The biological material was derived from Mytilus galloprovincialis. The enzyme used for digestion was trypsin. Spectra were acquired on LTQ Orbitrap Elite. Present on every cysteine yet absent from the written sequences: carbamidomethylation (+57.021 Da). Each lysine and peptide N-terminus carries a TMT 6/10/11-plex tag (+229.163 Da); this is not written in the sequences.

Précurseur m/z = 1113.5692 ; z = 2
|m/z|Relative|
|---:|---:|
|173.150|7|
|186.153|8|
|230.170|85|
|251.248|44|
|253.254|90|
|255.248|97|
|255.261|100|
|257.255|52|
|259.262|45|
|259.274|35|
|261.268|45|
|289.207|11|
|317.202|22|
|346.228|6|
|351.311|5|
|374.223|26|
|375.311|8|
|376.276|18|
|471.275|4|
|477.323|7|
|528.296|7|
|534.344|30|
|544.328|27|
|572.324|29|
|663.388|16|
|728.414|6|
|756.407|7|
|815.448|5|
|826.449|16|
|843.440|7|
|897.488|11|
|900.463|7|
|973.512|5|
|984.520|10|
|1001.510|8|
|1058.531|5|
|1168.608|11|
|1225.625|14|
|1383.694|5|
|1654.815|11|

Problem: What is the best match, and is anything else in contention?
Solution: SGPTPSSGTGPSSAYEGTK
Reliability: 0.99

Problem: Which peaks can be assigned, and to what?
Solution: 230.170: tag ion | 534.344: y3 | 572.324: b4 | 544.328: a4 | 374.223: b2 | 317.202: b1 | 376.276: y1 | 663.388: y4 | 826.449: y5 | 1225.625: y10 | 289.207: a1 | 1654.815: y15 | 897.488: y6 | 1168.608: y9 | 984.520: y7 | 1001.510: b9 | 843.440: b7 | 756.407: b6 | 477.323: y2 | 900.463: b8 | 346.228: a2 | 728.414: a6 | 1058.531: b10 | 1383.694: y12 | 815.448: a7 | 973.512: a9 | 471.275: b3

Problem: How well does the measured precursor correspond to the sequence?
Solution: Theory gives m/z 1113.5682; the error is then +0.9 ppm.

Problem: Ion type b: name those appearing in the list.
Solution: b1, b2, b3, b4, b6, b7, b8, b9 and b10.

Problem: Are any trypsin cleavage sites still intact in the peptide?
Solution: Zero.